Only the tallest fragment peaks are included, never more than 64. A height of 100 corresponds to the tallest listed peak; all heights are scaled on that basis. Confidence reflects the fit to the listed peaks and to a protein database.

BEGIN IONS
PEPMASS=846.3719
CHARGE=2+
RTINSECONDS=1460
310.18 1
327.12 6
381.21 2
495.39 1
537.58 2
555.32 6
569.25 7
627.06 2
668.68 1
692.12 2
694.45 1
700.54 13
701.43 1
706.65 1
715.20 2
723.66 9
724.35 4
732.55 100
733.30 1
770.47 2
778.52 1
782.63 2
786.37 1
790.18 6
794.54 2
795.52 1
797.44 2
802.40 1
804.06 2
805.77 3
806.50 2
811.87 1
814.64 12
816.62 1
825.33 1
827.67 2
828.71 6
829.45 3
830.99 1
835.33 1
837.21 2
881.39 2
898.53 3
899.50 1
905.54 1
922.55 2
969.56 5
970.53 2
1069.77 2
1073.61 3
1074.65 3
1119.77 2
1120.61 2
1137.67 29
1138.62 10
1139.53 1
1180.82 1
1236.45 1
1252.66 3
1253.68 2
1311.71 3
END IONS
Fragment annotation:
* 381.21 = y3+
* 495.39 = y4+
* 555.32 = b5+
* 723.66 = y13-H2O++ or b7+
* 732.55 = y13++
* 770.47 = y6+
* 790.18 = y14++
* 794.54 = b8+
* 795.52 = b8+ M+1
* 898.53 = y7+
* 899.50 = y7+ M+1
* 969.56 = y8+
* 970.53 = y8+ M+1
* 1119.77 = y10-H2O+
* 1137.67 = y10+
* 1138.62 = y10+ M+1
* 1252.66 = y11+
* 1253.68 = y11+ M+1
* 1311.71 = b12+
Candidate sequences: {"LDPNDPAAQM(ox)QNSM(ox)K": "99%"}
Molecular formula: C67H110N20O27S2
Precursor error: +0.1 ppm
Backbone bonds with an ion: 9 of 14
Species: Butyrivibrio fibrisolvens
Neutral mass: 1690.729 Da
Residues the ladder does not order: P3-N4, P6-A7, M10-Q11, S13-K15

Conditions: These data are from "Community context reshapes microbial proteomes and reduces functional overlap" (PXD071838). Protease for the digest: trypsin. The peptide ions were fragmented by CID. Expect fragment mass errors of up to 0.5 m/z.